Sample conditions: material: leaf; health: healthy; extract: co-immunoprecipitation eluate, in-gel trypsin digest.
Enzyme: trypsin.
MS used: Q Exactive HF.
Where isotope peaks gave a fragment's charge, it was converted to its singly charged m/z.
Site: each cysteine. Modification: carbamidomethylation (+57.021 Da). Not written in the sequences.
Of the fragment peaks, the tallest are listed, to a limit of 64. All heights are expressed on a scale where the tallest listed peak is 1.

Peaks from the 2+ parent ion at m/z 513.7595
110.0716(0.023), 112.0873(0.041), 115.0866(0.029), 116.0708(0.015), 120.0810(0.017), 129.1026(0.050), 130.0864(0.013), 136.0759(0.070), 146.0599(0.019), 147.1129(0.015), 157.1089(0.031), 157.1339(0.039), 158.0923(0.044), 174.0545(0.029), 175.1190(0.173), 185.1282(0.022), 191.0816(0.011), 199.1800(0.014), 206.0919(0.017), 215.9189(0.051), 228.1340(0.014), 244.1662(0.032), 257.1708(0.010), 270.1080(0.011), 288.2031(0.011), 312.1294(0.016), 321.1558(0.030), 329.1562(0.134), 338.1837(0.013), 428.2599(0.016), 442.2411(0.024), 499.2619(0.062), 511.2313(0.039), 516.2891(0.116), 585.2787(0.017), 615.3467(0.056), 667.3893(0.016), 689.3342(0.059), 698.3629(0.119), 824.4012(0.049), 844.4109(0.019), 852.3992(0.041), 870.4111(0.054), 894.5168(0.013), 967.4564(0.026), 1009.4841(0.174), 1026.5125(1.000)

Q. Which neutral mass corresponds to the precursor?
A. The neutral mass is 1025.504 Da, from (m/z − 1.00728) × 2.

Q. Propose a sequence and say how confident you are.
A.
- RGDLGW[+3.9949]YR - 90%

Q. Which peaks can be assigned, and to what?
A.
1026.5125  parent
175.1190  y1
329.1562  b3
698.3629  y5
136.0759  Y immonium
499.2619  b5
689.3342  b6
870.4111  y7
824.4012  a7
158.0923  y1-NH3
852.3992  b7
112.0873  R-NH3 immonium
511.2313  y3-NH3
157.1089  y1-H2O
321.1558  y2-NH3
442.2411  b4
585.2787  y4
312.1294  b3-NH3
338.1837  y2